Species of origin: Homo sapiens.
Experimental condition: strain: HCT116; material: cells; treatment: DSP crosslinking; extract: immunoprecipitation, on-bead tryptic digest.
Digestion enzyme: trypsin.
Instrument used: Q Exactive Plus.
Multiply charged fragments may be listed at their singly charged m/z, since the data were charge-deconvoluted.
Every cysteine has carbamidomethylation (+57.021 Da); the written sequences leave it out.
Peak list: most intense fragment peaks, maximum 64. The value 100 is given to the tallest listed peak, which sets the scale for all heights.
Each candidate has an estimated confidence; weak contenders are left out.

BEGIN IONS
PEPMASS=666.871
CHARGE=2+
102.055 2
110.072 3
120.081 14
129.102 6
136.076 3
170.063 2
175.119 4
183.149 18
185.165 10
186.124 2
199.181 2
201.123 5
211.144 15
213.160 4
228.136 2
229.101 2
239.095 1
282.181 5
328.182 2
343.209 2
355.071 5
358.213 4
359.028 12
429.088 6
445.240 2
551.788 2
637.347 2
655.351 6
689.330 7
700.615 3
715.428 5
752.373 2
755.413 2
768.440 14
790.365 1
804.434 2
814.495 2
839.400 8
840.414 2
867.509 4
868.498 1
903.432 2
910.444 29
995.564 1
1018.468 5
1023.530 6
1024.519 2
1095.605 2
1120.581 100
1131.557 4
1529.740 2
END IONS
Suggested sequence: LVPLASDMIFAR (confidence 99%)
PTMs: none | Formula: C61H101N15O16S | Share of listed intensity explained: 63% | Bonds covered: 7 of 11 | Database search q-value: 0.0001 | From protein: Engulfment and cell motility protein 3 (ELMO3, Q96BJ8) | Stretches of unproven order: L1-V2, M8-A11
Fragment annotation:
ion	m/z
imm(F)	120.081
y1+	175.119
PL-CO internal	183.149
a2+	185.165
PL internal	211.144
b2+	213.160
PLA internal	282.181
y10-H2O++	551.788
y5+	637.347
y6+	752.373
y7+	839.400
y8+	910.444
y9+	1023.530
y10+	1120.581